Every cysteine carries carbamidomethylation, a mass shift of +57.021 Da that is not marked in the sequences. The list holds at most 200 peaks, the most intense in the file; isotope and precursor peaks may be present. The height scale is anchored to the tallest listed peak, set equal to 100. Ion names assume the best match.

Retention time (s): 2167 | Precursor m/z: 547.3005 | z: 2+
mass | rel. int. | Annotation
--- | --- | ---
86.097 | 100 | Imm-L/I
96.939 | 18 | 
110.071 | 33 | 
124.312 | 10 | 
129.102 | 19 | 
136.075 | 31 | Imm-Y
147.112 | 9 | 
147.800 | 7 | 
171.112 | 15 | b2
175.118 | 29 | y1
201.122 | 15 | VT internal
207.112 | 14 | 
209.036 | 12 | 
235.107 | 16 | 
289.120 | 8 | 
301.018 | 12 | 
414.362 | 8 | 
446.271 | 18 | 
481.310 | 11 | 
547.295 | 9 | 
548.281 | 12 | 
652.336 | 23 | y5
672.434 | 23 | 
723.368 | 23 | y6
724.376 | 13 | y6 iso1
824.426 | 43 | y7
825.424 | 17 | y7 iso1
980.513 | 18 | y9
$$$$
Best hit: LGVTANTVYR
Estimated confidence: 99%
Next best: -
Mods: none
Elemental formula: C48H80N14O15
Backbone bonds with an ion: 6 of 9
Protein: HTH cro/C1-type domain-containing protein (NITMOv2_1394, A0A0K2GA19)

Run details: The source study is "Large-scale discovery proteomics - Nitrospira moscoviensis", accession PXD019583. The sample was sourced from Nitrospira moscoviensis. Recorded for this sample: run type: fraction series; strain: M-1; genome: NZ_CP011801.1; material: cells; medium: NOB mineral salts medium with nitrite; setting: membrane bioreactor, steady state; extract: soluble protein fraction, high pH reversed-phase fractionated; fraction: high pH fraction 8. Peptides were produced with trypsin as the protease. Analysis was carried out on Q Exactive.